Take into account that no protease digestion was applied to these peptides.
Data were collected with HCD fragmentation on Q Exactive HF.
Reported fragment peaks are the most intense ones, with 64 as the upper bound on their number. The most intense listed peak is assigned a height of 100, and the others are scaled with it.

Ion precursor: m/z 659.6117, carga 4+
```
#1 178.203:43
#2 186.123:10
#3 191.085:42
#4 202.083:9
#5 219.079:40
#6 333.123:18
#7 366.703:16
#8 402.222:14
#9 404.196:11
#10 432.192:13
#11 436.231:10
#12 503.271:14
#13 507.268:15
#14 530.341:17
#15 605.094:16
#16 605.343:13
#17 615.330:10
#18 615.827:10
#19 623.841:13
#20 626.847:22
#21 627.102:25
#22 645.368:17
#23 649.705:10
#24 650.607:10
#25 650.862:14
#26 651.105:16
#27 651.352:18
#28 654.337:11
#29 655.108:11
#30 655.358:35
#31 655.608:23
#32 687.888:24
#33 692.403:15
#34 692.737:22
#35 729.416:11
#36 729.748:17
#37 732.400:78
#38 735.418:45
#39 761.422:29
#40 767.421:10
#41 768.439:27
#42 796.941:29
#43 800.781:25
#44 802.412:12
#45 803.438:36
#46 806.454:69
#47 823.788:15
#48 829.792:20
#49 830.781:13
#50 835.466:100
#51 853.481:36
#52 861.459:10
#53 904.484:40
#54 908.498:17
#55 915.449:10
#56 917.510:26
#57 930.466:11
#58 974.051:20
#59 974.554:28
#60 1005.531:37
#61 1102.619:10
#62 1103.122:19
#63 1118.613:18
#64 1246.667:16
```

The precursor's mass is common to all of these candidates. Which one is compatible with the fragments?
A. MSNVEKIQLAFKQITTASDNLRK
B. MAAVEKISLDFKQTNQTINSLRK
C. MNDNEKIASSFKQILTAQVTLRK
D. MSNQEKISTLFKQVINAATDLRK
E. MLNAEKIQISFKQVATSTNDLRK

It's A: MSNVEKIQLAFKQITTASDNLRK.

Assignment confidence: 0.99
Peak labels:
191.085 a2
202.083 internal SN
219.079 b2
333.123 b3
366.703 y6(2+)
402.222 y7(2+)
404.196 a4
432.192 b4
503.271 y9(2+)
530.341 y4
605.094 y21(4+)
605.343 y21(4+) M+1
615.330 y11-17(2+)
615.827 y11-17(2+) M+1
623.841 y11(2+)
626.847 y22(4+)
627.102 y22(4+) M+1
645.368 y5
649.705 y17(3+)
655.108 precursor-18(4+)
655.358 precursor-17(4+)
655.608 precursor-17(4+) M+1
687.888 y12(2+)
692.403 y18(3+)
692.737 y18(3+) M+1
732.400 y6
735.418 y19(3+)
761.422 y13(2+)
768.439 y20(3+)
796.941 y14(2+)
802.412 b7
803.438 y7
806.454 y21(3+)
835.466 y22(3+)
853.481 y15(2+)
904.484 y8
917.510 y16(2+)
930.466 b8
974.051 y17(2+)
974.554 y17(2+) M+1
1005.531 y9
1102.619 y19(2+)
1103.122 y19(2+) M+1
1118.613 y10
1246.667 y11